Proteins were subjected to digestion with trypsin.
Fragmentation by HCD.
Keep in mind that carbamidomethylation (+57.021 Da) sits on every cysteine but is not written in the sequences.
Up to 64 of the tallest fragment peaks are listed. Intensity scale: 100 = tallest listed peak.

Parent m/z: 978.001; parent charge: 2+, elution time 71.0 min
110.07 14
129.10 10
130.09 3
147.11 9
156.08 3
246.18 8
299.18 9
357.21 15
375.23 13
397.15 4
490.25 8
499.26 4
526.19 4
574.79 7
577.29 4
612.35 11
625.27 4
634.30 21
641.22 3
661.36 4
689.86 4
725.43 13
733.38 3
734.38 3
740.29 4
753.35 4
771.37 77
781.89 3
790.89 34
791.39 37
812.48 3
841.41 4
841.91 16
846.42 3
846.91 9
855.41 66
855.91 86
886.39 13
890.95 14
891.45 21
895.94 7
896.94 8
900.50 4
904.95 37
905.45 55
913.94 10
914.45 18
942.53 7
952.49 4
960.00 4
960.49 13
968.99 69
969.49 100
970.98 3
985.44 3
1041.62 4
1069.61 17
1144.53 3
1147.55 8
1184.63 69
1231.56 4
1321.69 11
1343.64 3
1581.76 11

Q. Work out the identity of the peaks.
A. 147.11 [y1+ +K], 246.18 [y2+ +V], 375.23 [y3+ +E], 490.25 [y4+ +D], 577.29 [y5+ +S], 634.30 [y6+ +G], 771.37 [y7+ +H], 886.39 [y8+ +D], 1343.64 [y13+], 299.18 [b3+ +AAR], 499.26 [b5+ +EA], 612.35 [b6+ +L], 725.43 [b7+ +L], 1069.61 [b11+], 1184.63 [b12+ +D], 1321.69 [b13+ +H], 661.36 [b13++], 689.86 [b14++ +G], 733.38 [b15++ +S], 790.89 [b16++ +D], 855.41 [b17++ +E], 904.95 [b18++ +V], 129.10 [y1-H2O+], 130.09 [y1-NH3+], 357.21 [y3-H2O+], 753.35 [y7-H2O+], 781.89 [b16-H2O++], 846.91 [b17-NH3++], 895.94 [b18-H2O++], 1041.62 [a11+], 968.99 [prec-H2O++], 969.49 [prec-NH3++], 397.15 [internal DHGS], 110.07 [Imm-H], 791.39 [b16++ iso1], 855.91 [b17++ iso1], 905.45 [b18++ iso1]

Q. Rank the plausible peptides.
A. AAREALLSSAVDHGSDEVK
P(correct): 0.99

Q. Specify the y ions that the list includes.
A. y1, y2, y3, y4, y5, y6, y7, y8 and y13.